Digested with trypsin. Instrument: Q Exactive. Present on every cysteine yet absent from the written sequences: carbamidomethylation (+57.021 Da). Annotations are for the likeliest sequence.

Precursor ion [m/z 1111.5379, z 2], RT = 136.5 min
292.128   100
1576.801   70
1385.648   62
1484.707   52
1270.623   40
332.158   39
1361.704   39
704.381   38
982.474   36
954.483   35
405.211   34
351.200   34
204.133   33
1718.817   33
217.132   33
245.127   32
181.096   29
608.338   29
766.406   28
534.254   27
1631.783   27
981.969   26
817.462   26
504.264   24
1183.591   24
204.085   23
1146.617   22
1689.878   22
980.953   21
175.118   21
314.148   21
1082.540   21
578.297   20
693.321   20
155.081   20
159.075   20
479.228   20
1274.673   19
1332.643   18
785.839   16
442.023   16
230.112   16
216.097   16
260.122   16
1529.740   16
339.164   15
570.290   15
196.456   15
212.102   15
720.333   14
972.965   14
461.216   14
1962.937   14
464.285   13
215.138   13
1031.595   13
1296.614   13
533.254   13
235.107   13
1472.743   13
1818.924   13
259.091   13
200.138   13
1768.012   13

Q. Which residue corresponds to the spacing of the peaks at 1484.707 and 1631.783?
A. The gap is 147.076, which matches phenylalanine (F), residue mass 147.068.

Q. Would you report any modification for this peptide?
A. No, nothing to report.

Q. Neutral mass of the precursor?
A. It comes to 2221.061 Da, via (m/z − 1.00728) × 2.

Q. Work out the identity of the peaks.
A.
- y(2), 204.133
- y(3), 351.200
- y(4), 464.285
- y(6), 608.338
- y(8), 766.406
- y(10), 954.483
- y(11), 1082.540
- y(12), 1183.591
- y(13), 1270.623
- y(14), 1385.648
- y(14)^2, 693.321
- y(15), 1484.707
- y(16), 1631.783
- y(17), 1718.817
- y(19), 1962.937
- y(19)^2, 981.969
- b(2), 159.075
- b(3), 260.122
- y(19)-H2O^2, 972.965
- b(4)-H2O, 339.164
- b(7)-H2O, 720.333
- internal GTG, 216.097
- internal PFS-H2O, 314.148
- internal PFS, 332.158
- internal GSLF, 405.211
- internal PFSF, 479.228
- internal PFSFV, 578.297
- y(19)^2 isotope, 982.474

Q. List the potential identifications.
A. {"SATPFSFVDSTQSTGTGSLFGK": "99%"}

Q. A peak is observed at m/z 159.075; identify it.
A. m/z 159.075: b(2), the first 2 residues (SA), charge 1+.